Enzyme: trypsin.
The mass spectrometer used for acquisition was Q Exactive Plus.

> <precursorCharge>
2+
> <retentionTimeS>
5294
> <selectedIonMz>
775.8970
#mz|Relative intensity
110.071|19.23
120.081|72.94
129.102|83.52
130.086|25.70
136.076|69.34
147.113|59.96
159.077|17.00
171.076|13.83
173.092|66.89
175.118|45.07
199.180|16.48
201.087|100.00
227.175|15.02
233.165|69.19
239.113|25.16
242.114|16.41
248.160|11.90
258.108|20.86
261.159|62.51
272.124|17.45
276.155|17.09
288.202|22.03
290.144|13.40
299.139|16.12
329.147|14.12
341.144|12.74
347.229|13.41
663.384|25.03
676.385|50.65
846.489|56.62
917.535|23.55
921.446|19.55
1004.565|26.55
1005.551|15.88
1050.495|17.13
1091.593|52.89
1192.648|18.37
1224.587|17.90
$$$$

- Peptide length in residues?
  It contains 16 residues.

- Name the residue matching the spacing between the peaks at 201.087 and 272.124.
  Taking the difference yields 71.037, in agreement with alanine (A), residue mass 71.037.

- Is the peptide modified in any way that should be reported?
  No, there is none to report.

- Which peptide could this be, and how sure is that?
  AEASTSSAAVSSLIEK
Conf.: 99%

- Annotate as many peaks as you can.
  147.113 (y1 +K), 276.155 (y2 +E), 676.385 (y6), 846.489 (y8 +AV), 917.535 (y9 +A), 1004.565 (y10 +S), 1091.593 (y11 +S), 1192.648 (y12 +T), 201.087 (b2 +AE), 272.124 (b3 +A), 129.102 (y1-H2O), 130.086 (y1-NH3), 341.144 (b4-H2O), 173.092 (a2), 159.077 (internal AS), 199.180 (internal LI-CO), 227.175 (internal LI)

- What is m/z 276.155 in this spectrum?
  m/z 276.155 is assigned as y2, that is, the last 2 residues (EK), charge 1+.